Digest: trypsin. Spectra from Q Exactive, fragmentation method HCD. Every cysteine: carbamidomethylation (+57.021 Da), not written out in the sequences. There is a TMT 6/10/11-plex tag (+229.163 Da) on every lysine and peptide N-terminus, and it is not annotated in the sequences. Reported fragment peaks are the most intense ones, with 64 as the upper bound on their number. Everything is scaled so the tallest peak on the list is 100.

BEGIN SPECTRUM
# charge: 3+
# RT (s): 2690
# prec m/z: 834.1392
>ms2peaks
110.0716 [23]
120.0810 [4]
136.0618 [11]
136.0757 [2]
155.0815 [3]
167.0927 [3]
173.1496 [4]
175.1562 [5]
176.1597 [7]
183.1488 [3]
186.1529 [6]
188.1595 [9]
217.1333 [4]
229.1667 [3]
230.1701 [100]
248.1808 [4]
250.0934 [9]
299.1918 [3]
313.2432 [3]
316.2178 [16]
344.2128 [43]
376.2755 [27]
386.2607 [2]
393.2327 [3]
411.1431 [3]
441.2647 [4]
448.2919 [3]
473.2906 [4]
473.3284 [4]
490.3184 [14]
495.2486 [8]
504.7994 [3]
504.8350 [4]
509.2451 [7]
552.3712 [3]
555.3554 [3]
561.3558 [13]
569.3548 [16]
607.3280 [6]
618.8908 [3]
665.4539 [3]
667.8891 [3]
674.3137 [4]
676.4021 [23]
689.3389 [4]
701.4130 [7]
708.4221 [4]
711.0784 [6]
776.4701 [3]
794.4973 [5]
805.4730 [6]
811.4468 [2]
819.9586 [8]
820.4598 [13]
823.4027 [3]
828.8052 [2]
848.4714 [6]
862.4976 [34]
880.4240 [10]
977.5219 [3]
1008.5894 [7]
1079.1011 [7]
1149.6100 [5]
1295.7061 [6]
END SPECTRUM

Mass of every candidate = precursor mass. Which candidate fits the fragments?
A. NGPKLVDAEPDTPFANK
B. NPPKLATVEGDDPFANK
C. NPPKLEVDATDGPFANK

Answer: C
Matches (b and y ions) = 8 for A, 11 for B and 18 for C.

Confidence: almost certain, 99%
Fragment ions:
ion	m/z
intact tag	230.1701
b1	344.2128
y6	862.4976
y1	376.2755
b8 2+	676.4021
b6 2+	569.3548
a1	316.2178
y2	490.3184
y3	561.3558
b11 2+ iso1	820.4598
b11 2+	819.9586
y16 2+	1079.1011
y5	805.4730
b12 2+	848.4714
y9	1149.6100
int(PPKLE)	794.4973
y4	708.4221
b5 2+	504.8350
F immonium	120.0810
b2	441.2647
y2-NH3	473.2906
b7 2+	618.8908
int(PPK)	552.3712
b8-NH3 2+	667.8891
int(PPKL)	665.4539
y7	977.5219
int(GP)	155.0815
b4 2+	448.2919
b11-NH3 2+	811.4468